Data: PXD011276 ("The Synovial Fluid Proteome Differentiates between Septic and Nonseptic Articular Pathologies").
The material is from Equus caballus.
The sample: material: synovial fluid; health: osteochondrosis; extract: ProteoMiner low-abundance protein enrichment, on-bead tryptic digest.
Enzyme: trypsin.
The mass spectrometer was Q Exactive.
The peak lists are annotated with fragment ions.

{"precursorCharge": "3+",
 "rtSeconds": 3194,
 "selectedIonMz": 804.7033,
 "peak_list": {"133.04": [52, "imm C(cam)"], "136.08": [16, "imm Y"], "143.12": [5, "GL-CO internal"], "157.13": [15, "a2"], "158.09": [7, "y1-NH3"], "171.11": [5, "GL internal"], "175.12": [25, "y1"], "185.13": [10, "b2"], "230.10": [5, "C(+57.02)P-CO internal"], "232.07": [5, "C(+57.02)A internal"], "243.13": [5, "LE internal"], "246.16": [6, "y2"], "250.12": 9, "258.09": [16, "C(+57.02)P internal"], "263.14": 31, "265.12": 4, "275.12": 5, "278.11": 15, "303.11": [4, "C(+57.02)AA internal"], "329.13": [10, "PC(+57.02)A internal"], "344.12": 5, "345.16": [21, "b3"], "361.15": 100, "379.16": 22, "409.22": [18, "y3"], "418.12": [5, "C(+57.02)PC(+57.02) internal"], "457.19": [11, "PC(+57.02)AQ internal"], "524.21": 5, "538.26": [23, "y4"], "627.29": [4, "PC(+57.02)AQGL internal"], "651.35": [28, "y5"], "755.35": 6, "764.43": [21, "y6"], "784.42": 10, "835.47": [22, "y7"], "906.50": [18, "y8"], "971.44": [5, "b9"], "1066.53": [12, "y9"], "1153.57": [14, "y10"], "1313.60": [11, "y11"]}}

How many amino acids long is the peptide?
It contains 21 residues.

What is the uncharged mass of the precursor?
Applying (m/z − 1.00728) × 3 yields 2411.088 Da.

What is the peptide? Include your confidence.
ALC(+57.02)PC(+57.02)AQGLQC(+57.02)SC(+57.02)AALLEYAR
Match probability: 99%

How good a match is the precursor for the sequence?
The mass error is +1.1 ppm, as the calculated m/z is 804.7024.

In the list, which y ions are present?
y1, y2, y3, y4, y5, y6, y7, y8, y9, y10 and y11.

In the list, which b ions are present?
b2, b3 and b9.

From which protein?
von Willebrand factor (VWF, A0A9L0R734), residues 368 to 388.